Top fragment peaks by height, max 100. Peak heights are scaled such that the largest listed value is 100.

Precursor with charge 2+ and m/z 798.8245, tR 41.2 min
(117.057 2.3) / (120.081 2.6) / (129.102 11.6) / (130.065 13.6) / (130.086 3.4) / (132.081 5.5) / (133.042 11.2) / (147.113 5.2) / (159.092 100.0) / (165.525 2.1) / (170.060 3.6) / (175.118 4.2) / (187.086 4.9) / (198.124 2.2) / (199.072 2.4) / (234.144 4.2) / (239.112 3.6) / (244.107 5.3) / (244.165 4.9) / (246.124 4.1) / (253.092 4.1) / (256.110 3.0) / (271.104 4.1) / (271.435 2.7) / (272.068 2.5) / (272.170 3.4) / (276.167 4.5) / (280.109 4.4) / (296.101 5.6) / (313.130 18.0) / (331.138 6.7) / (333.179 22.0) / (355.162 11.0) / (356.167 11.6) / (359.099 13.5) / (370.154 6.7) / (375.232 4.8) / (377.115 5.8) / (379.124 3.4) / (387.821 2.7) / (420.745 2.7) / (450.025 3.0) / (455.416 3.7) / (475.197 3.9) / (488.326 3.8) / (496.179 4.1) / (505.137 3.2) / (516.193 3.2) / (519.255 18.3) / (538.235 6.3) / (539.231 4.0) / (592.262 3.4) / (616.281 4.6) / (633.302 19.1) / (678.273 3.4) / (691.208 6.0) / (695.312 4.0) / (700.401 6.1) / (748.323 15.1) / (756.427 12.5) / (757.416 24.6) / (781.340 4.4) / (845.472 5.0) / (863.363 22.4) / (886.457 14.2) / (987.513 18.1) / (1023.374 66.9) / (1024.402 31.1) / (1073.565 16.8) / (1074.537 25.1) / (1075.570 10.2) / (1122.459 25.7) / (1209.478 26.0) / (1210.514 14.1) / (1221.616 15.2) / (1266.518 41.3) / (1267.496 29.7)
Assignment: GSWGSVC[+57.0215]DDNWGEK
Estimated confidence: 99%
Not ruled out: nothing close
Chemical formula: C67H93N19O25S | Share of listed intensity explained: 51% | Backbone bonds with an ion: 10 of 13 | Measured neutral mass: 1595.634 Da | Order not shown by the fragments: G1-W3, G12-E13
Explained peaks: 129.102: y1-H2O, 130.086: y1-NH3, 133.042: immonium C(cam), 147.113: y1, 159.092: immonium W, 244.107: int(WG), 313.130: b3-H2O, 331.138: b3, 333.179: y3, 370.154: b4-H2O, 475.197: b5, 505.137: int(C[+57.0215]DDN), 519.255: y4, 616.281: y5-NH3, 633.302: y5, 748.323: y6, 863.363: y7, 1023.374: y8, 1122.459: y9, 1209.478: y10, 1266.518: y11

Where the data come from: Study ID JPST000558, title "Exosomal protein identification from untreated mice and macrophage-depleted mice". Sample organism: Mus musculus. Exosomes isolated from mouse plasma; proteomic LC-MS/MS on a Q Exactive. Conditions of this sample: material: plasma-derived exosomes; treatment: untreated. Cleavage enzyme: trypsin. Acquisition was done on Q Exactive.